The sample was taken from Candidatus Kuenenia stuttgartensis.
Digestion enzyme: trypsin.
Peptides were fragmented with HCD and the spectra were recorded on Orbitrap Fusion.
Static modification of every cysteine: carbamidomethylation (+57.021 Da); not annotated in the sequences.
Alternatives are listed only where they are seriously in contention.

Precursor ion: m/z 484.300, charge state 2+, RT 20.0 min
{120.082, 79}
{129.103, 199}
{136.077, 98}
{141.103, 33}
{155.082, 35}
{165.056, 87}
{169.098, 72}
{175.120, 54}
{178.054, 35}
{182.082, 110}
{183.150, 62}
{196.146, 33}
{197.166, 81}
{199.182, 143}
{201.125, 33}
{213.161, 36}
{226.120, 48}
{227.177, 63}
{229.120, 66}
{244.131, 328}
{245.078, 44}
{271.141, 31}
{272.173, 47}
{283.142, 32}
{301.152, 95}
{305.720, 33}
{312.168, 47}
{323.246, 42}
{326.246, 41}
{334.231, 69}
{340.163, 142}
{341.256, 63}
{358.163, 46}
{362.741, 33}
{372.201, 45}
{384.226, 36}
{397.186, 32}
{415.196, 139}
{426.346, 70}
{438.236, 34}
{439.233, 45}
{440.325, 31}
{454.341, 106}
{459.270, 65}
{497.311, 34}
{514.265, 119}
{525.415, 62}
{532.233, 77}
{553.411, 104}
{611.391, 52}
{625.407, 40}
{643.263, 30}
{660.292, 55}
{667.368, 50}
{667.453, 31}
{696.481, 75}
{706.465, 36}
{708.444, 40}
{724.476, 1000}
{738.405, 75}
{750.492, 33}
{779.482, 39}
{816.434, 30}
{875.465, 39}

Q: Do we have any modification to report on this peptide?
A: No, there is none to report.

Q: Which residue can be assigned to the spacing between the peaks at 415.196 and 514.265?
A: The gap amounts to 99.069; the matching residue is valine (V) at residue mass 99.068.

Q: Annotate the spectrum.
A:
244.131	y3 +PAG
301.152	y4 +G
415.196	y6 +GG
514.265	y7 +V
341.256	b3 +KVL
454.341	b4 +I
553.411	b5 +V
305.720	b6²⁺ +G
667.453	b7 +G
334.231	b7²⁺
724.476	b8 +G
362.741	b8²⁺
226.120	y3-H2O
283.142	y4-H2O
323.246	b3-H2O
706.465	b8-H2O
426.346	a4
525.415	a5
696.481	a8
141.103	internal-PA-CO
155.082	internal-GP
169.098	internal-PA
199.182	internal-LI-CO
213.161	internal-VL
227.177	internal-LI
271.141	internal-VGGG
326.246	internal-VLI

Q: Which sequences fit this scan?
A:
1) KVLIVGGGPAG, probability 0.95

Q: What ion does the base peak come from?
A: m/z: 724.476 | Ion: b8 | Description: the first 8 residues (KVLIVGGG), charge 1+

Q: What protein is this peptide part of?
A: Similar to NADH oxidase (kustd1906, Q1PZY3, Kuenenia stuttgartiensis), residues 399 to 409; it is shared, with other genes numbering 3.

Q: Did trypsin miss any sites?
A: 1, namely after K1.